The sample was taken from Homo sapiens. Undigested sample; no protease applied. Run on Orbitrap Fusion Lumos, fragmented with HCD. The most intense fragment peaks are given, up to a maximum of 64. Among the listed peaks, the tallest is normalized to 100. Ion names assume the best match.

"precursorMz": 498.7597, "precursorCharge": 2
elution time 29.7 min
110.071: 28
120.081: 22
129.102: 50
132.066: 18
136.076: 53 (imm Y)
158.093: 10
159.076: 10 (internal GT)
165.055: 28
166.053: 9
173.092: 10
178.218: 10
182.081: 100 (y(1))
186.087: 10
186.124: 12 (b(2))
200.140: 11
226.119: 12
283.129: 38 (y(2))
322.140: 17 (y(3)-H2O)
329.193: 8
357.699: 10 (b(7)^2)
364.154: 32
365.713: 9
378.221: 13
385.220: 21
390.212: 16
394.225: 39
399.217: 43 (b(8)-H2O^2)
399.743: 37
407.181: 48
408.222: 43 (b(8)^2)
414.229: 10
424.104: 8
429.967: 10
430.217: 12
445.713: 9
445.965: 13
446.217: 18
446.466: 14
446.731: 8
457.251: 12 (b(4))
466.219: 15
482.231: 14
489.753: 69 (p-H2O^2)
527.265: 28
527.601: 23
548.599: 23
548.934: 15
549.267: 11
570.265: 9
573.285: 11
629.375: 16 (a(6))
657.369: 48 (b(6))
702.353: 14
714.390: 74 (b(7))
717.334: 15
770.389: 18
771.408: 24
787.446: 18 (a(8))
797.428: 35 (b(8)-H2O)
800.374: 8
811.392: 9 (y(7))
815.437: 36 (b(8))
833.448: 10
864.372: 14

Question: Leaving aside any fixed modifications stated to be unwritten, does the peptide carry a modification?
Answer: No reportable modification.

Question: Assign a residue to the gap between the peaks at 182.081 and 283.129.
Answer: The gap amounts to 101.048; the matching residue is threonine (T) at residue mass 101.048.

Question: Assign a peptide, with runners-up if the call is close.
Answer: GKRDSLGTY [very strong, 99%]

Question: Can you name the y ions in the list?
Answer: y1, y2 and y7.

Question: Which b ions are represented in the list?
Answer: b2, b4, b6, b7 and b8.

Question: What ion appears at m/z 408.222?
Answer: The signal at m/z 408.222 corresponds to b(8)^2, namely the first 8 residues (GKRDSLGT), charge 2+.